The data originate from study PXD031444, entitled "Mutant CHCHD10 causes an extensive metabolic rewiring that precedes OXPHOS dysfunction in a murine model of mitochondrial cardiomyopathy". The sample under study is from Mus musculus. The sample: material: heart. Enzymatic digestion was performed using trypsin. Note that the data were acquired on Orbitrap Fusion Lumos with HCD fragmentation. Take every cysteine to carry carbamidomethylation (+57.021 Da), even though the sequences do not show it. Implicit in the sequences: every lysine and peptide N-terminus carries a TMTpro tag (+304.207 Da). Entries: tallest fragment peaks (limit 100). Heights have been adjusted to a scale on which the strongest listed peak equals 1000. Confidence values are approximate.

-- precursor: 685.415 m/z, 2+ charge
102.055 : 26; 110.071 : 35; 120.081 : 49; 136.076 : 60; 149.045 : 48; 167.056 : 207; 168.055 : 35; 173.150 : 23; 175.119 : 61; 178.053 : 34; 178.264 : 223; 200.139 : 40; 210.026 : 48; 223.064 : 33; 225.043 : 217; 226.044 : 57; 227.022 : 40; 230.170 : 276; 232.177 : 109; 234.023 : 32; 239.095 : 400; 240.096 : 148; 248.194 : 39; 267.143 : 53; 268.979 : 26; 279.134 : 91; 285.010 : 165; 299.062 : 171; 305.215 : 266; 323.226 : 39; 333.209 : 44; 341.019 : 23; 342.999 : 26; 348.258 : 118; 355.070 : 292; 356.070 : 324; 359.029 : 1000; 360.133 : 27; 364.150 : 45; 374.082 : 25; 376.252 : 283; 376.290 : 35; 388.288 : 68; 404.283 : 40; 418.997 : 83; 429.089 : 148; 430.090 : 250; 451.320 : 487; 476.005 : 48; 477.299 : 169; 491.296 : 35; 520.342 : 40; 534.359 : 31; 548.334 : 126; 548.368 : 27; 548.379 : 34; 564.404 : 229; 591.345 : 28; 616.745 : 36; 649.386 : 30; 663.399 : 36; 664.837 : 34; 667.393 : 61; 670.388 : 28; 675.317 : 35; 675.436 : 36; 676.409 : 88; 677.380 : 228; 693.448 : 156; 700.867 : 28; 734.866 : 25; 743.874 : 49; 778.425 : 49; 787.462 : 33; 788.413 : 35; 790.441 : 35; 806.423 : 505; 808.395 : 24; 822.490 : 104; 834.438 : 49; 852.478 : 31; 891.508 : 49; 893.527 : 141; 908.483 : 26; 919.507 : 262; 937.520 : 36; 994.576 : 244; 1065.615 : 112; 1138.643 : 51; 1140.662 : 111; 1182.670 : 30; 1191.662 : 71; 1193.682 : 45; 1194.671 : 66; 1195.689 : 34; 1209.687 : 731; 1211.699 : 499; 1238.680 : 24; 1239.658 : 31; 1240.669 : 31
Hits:
1. ATAEELK: high, 99%
Mods: only the fixed ones | Formula: C48[13C]14H106N10[15N]4O19 | Matched intensity: 32% | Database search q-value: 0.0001 | Protein: Ras association domain-containing protein 8 (Rassf8, Q8CJ96) | Location: 161-167 | Species: Mus musculus | Order not fixed by the main ion series: none
Labelled peaks:
imm. E: 102.055
tag ion: 305.215
a1: 348.258
b1: 376.252
y1: 451.320
b2: 477.299
a3: 520.342
b3: 548.334
y2: 564.404
a4: 649.386
y3-H2O: 675.436
parent-H2O²⁺: 676.409
b4: 677.380
y3: 693.448
a5: 778.425
b5-H2O: 788.413
b5: 806.423
y4: 822.490
a6: 891.508
y5: 893.527
b6: 919.507
y6: 994.576